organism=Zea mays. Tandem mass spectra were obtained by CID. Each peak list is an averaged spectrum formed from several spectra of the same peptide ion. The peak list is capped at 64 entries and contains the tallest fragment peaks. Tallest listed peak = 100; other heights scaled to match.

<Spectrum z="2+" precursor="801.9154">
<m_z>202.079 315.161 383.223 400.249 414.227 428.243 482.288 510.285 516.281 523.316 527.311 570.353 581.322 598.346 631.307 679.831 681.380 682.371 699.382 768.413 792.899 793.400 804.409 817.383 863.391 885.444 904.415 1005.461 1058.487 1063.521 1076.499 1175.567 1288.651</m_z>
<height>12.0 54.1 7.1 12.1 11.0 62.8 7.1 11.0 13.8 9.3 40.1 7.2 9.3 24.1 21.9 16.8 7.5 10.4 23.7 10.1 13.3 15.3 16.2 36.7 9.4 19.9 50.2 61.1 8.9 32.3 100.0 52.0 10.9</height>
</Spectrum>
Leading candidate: SNLLVATSWDNQVR
Conf.: 99%
Also possible: n/a
Modified residues: none
Calculated monoisotopic mass: 1601.8162 Da
Matched intensity: 81%
Cleavages seen: 9 of 13
Stretches of unproven order: S1-N2, N11-R14
Peak labels:
- y4+, 516.281
- y5+ +D, 631.307
- y6+ +W, 817.383
- y7+ +S, 904.415
- y8+ +T, 1005.461
- y9+ +A, 1076.499
- y10+ +V, 1175.567
- y11+ +L, 1288.651
- b2+ +SN, 202.079
- b3+ +L, 315.161
- b4+ +L, 428.243
- b5+ +V, 527.311
- b6+ +A, 598.346
- y9-H2O+, 1058.487
- b5-NH3+, 510.285
- b6-NH3+, 581.322
- b7-H2O+, 681.380
- b7-NH3+, 682.371
- b8-H2O+, 768.413
- a4+, 400.249
- a6+, 570.353
- p-H2O++, 792.899
- p-NH3++, 793.400